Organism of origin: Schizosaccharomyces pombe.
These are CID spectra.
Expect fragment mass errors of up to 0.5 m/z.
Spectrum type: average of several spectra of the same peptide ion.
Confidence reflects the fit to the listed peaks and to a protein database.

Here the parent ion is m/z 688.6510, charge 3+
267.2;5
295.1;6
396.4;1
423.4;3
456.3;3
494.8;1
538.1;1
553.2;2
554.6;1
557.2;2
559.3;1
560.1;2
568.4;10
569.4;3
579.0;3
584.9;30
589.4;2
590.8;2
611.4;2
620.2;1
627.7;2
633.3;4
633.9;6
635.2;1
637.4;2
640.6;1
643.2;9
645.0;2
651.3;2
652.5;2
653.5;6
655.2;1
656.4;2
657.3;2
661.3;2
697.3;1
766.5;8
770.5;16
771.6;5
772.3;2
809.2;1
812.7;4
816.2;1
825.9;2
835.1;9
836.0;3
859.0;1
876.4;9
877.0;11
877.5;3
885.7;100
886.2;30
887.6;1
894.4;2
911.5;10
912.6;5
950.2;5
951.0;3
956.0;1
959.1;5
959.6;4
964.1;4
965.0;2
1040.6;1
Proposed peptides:
- FFTEFQSHEPEFDYLK, very strong
Share of listed intensity explained: 49%
Bonds covered: 6 of 15
Ions assigned: 267.2 = a(2), 295.1 = b(2), 423.4 = y(3), 456.3 = y(7) 2+, 568.4 = b(9)-H2O 2+, 770.5 = y(12) 2+, 835.1 = y(13) 2+, 876.4 = y(14)-H2O 2+, 885.7 = y(14) 2+, 911.5 = y(7), 912.6 = y(7) isotope, 959.1 = y(15) 2+